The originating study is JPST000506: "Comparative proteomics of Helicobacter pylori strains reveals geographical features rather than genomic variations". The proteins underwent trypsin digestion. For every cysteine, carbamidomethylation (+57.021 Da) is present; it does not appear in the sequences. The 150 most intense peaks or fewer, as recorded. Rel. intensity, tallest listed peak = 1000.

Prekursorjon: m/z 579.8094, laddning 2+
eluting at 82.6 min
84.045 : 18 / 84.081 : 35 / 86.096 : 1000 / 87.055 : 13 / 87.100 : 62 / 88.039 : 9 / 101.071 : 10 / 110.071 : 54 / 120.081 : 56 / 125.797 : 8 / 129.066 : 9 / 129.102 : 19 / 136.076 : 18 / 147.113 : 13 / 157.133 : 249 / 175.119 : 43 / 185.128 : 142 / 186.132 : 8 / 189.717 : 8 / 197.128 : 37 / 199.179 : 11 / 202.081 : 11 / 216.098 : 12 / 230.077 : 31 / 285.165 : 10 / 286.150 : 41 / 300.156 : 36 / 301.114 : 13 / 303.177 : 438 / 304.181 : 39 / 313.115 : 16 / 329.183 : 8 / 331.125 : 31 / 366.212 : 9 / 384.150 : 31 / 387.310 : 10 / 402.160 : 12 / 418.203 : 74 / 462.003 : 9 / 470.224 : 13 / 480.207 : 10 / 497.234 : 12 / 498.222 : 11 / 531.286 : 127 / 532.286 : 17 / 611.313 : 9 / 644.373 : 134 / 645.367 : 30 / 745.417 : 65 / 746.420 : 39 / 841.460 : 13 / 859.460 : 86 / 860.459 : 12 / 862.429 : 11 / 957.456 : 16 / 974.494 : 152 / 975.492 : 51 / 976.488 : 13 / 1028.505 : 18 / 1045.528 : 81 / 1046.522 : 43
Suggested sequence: IADNTLIDQR
ID confidence: high
Formula: C48H83N15O18; Precursor mass error: +0.2 ppm; Intensity explained: 88%; Protein's organism: Helicobacter pylori; Observed mass: 1157.604 Da; Residues the ladder does not order: none
Peak identities: imm. Q-NH3 at 84.05, imm. L/I at 86.10, imm. N at 87.06, imm. L/I isotope at 87.10, imm. D at 88.04, imm. Q at 101.07, a2 at 157.13, y1 at 175.12, b2 at 185.13, b2 isotope at 186.13, internal DN-CO at 202.08, internal NT at 216.10, internal DN at 230.08, y2-H2O at 285.17, y2-NH3 at 286.15, b3 at 300.16, internal ADN at 301.11, y2 at 303.18, y2 isotope at 304.18, internal DNT-H2O at 313.12, internal NTL at 329.18, internal DNT at 331.13, internal ADNT at 402.16, y3 at 418.20, b5-H2O at 497.23, b5-NH3 at 498.22, y4 at 531.29, y4 isotope at 532.29, b6-NH3 at 611.31, y5 at 644.37, y6 at 745.42, y6 isotope at 746.42, y7-H2O at 841.46, y7 at 859.46, y7 isotope at 860.46, y8-NH3 at 957.46, y8 at 974.49, y8 isotope at 975.49, y8 2nd isotope at 976.49, y9-NH3 at 1028.51, y9 at 1045.53